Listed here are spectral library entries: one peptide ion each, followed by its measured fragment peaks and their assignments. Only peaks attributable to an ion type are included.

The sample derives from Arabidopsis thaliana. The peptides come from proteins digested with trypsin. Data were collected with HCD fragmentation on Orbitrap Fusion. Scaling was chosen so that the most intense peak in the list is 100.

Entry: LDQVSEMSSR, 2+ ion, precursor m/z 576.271
<pre>
84.0441 ... 6 "imm. E-H2O"
86.0961 ... 11 "imm. L/I"
101.0706 ... 16 "imm. Q"
158.0928 ... 1 "y1-NH3"
175.1187 ... 8 "y1"
187.1076 ... 1 "int. VS"
189.0873 ... 2 "int. SE-CO"
199.0714 ... 2 "int. SE-H2O"
200.1392 ... 6 "int. QV-CO"
201.1233 ... 9 "a2"
216.0980 ... 1 "int. DQ-CO"
217.0815 ... 3 "int. SE"
228.1345 ... 3 "int. QV"
229.1181 ... 13 "b2"
244.0926 ... 11 "int. DQ"
262.1512 ... 3 "y2"
329.1828 ... 3 "a3"
332.1580 ... 2 "y3-NH3"
339.1650 ... 2 "b3-H2O"
339.6479 ... 1 "y6-H2O^2+"
343.1610 ... 2 "int. DQV"
349.1826 ... 10 "y3"
357.1766 ... 28 "b3"
428.2503 ... 3 "a4"
444.2101 ... 1 "int. QVSE"
453.2104 ... 21 "y8-H2O^2+"
456.2454 ... 3 "b4"
480.2228 ... 20 "y4"
591.2555 ... 2 "y5-H2O"
609.2668 ... 14 "y5"
678.2828 ... 3 "y6-H2O"
679.2715 ... 2 "y6-NH3"
696.2973 ... 100 "y6"
777.3519 ... 2 "y7-H2O"
795.3652 ... 41 "y7"
906.3988 ... 8 "y8-NH3"
923.4240 ... 15 "y8"
1020.4357 ... 1 "y9-H2O"
1021.4199 ... 2 "y9-NH3"
1038.4487 ... 14 "y9"
</pre>
Conf.: near certain, 99%